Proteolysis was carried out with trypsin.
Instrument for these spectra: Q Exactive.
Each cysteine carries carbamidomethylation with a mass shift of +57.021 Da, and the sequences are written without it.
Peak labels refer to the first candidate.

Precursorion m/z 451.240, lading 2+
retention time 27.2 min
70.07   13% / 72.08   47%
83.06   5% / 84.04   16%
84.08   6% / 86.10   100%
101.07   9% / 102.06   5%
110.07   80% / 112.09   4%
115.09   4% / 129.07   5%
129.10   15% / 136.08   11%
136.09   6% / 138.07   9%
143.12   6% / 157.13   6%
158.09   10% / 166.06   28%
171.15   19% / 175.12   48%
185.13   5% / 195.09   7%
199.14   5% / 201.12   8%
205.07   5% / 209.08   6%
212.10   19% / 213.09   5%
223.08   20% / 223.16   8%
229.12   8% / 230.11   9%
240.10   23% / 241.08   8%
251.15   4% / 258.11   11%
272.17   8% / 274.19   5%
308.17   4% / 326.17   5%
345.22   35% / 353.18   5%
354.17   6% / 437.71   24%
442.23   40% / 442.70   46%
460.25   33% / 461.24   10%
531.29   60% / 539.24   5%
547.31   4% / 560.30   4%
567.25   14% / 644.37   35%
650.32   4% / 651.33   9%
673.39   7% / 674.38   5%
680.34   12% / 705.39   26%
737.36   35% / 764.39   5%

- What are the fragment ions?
  175.12  y1 +R
274.19  y2 +V
345.22  y3 +A
460.25  y4 +D
531.29  y5 +A
644.37  y6 +I
258.11  b2 +QE
158.09  y1-NH3
240.10  b2-H2O
241.08  b2-NH3
353.18  b3-H2O
354.17  b3-NH3
539.24  b5-H2O
101.07  a1
230.11  a2
157.13  int(IA-CO)
185.13  int(IA)
72.08  imm V
84.04  imm E-H2O
86.10  imm L/I
102.06  imm E
112.09  imm R-NH3

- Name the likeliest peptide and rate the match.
  QEIADAVR
Confidence: firm

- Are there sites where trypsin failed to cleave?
  No, none.

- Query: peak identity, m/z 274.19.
  The peak at m/z 274.19 is assigned to y2, which represents the last 2 residues (VR), charge 1+.

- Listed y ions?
  y1, y2, y3, y4, y5 and y6.

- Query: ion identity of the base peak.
  The peak at m/z 86.10 belongs to imm L/I, i.e. the immonium ion of leucine or isoleucine.